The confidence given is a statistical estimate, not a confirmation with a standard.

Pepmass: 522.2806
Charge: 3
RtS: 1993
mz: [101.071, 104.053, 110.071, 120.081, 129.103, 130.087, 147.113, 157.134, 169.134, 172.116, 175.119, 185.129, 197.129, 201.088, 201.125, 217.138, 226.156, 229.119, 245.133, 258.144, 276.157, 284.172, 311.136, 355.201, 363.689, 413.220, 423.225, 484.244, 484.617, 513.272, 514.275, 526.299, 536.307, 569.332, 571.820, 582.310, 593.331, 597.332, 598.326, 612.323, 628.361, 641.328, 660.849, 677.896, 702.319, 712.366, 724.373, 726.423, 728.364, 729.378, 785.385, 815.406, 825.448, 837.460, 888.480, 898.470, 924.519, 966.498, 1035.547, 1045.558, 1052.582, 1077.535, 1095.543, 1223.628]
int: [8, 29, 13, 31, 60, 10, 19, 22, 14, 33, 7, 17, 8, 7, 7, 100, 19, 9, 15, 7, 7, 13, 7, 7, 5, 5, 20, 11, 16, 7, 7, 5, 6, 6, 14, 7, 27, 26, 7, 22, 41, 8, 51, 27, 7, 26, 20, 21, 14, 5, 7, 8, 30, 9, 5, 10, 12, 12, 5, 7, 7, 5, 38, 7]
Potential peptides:
- LAEAQQVLDALEHK, probable
Modified residues: none | Chemical formula: C68H113N19O23 | Intensity explained: 29% | Bonds covered: 10 of 13 | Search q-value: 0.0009 | Source protein: Uncharacterized protein (DVU_1455, Q72C29) | Organism: Nitratidesulfovibrio vulgaris | Measured neutral mass: 1563.820 Da
Matched peaks:
147.113 y1
284.172 y2
413.220 y3
526.299 y4
597.332 y5
712.366 y6
825.448 y7
924.519 y8
1052.582 y9
185.129 b2
513.272 b5
641.328 b6
129.103 y1-H2O
130.087 y1-NH3
1035.547 y9-NH3
582.310 y10-NH3++
157.134 a2
101.071 immonium Q
110.071 immonium H
Likely interfering peptide: MIPKEEIMGIFEK, charge 3, m/z 522.28; its peaks: b2 245.133, y2 276.157, y3 423.225, y4 536.307, y5 593.331, y6 724.373, b6 728.364, y7 837.460, y8 966.498, y9 1095.543

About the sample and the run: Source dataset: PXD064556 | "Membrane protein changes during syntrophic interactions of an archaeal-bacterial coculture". Species in the dataset: Nitratidesulfovibrio vulgaris str. Hildenborough and Methanococcus maripaludis S2. Sample conditions: material: whole cells; medium: CCMA medium, anaerobic, 37 °C; time: stationary phase. Proteins were proteolysed with trypsin. Recorded with HCD fragmentation (instrument: Orbitrap Exploris 480).